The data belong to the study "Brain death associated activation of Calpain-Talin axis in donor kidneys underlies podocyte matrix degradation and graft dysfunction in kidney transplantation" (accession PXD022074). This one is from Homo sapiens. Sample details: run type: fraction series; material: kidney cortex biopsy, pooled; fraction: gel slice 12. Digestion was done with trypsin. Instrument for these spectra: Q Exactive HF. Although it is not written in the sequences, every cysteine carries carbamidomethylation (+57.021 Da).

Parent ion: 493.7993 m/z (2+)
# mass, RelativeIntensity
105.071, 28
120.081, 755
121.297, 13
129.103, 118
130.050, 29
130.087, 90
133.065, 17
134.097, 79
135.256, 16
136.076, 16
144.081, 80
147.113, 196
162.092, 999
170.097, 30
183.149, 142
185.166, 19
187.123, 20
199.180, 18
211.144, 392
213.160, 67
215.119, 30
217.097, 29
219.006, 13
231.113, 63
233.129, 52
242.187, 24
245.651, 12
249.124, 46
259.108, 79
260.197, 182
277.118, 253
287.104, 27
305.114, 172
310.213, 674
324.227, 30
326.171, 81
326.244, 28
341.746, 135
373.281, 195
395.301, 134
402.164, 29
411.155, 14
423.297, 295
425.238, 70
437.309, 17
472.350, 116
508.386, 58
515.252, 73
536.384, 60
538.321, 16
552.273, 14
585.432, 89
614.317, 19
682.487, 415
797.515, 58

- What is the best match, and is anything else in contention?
  [Acetyl]-FDPLVILK (prob. 85%)

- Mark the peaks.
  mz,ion
147.11,y1
260.20,y2
373.28,y3
472.35,y4
585.43,y5
682.49,y6
341.75,y6++
797.52,y7
305.11,b2
402.16,b3
515.25,b4
614.32,b5
129.10,y1-H2O
130.09,y1-NH3
242.19,y2-H2O
287.10,b2-H2O
162.09,a1
277.12,a2
183.15,int(PL-CO)
185.17,int(LV-CO)
211.14,int(PL)
213.16,int(LV)
310.21,int(PLV)
326.17,int(DPL)
326.24,int(LVI)
423.30,int(PLVI)
425.24,int(DPLV)
536.38,int(PLVIL)
120.08,imm(F)

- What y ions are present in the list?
  y1, y2, y3, y4, y5, y6 and y7.